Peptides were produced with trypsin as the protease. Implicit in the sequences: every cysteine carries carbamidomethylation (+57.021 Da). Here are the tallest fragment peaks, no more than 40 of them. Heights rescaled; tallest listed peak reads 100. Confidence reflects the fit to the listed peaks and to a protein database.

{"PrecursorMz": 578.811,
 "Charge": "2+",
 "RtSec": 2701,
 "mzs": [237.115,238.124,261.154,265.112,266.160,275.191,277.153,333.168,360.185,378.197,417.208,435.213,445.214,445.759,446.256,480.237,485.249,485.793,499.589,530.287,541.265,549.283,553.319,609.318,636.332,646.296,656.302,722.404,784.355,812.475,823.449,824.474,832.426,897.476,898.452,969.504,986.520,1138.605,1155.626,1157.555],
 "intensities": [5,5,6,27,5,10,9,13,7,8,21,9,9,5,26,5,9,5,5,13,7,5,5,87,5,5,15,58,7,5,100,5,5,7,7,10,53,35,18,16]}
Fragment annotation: -
Best hit: no reliable match
Measured neutral mass: 1155.607 Da